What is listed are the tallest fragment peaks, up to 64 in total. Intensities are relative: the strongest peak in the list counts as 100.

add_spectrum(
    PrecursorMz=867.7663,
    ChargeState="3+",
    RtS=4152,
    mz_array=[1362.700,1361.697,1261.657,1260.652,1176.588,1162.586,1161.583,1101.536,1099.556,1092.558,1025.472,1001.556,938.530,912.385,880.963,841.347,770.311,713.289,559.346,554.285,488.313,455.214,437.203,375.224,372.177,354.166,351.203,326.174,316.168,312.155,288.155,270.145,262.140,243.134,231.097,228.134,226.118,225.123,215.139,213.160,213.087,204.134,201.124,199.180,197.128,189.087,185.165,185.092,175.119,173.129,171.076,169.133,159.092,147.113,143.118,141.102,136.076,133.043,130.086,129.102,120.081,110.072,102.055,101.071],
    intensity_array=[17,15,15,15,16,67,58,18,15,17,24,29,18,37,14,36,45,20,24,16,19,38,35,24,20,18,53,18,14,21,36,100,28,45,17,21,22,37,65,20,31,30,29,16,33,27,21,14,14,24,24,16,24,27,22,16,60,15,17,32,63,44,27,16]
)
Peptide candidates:
1. STVLSLDWHPNNVLLAAGSC(cam)DFK(cam) (prob. 0.15)
2. STVLSLDWHPNNVLLAAGSC(cam)D(cam)FK (prob. 0.10)
The doubt is over which residue is modified.
Measured neutral mass: 2600.277 Da
Fragment annotation (top candidate): Imm-H 110.072 | Imm-F 120.081 | Imm-C(cam) 133.043 | Imm-W 159.092 | b2-H2O 171.076 | b2 189.087 | y1 204.134 | b3-H2O 270.145 | b3 288.155 | y2 351.203 | y5 713.289 | y6 770.311 | y7 841.347 | b16++ 880.963 | y8 912.385 | y9 1025.472

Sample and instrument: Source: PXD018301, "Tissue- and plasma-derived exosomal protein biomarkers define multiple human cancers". The study covers Homo sapiens and Mus musculus. Recorded for this sample: strain: 4T1 (breast cancer cell line); material: exosomes from cell culture supernatant; extract: sequential ultracentrifugation, tryptic digest. The proteins were cleaved with trypsin. These are HCD spectra.